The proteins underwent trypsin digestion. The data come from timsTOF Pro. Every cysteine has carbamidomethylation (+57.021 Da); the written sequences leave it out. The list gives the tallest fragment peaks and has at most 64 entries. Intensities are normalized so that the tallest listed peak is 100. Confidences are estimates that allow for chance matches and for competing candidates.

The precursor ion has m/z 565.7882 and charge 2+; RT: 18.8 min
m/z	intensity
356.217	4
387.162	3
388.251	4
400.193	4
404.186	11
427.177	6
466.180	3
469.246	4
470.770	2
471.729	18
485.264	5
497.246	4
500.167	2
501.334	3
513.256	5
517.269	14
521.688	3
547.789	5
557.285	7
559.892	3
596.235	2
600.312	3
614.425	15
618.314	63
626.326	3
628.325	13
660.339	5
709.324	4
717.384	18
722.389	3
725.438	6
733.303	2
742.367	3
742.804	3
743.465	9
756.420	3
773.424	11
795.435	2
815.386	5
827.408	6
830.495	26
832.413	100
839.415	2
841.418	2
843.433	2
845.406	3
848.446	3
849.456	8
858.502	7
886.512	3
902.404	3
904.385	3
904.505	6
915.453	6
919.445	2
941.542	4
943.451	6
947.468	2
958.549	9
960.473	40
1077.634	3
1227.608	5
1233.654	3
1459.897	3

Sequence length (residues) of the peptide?
Residues: 10.

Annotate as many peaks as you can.
y3-NH3 at 387.162; y3 at 404.186; y8-H2O++ at 471.729; b5 at 513.256; y4 at 517.269; y5-H2O at 600.312; y5 at 618.314; y6 at 717.384; y7-NH3 at 815.386; y7 at 832.413; y8-NH3 at 943.451; y8 at 960.473

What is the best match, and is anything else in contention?
GLQDVTINDR
Probability: 99%

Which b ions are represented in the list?
b5.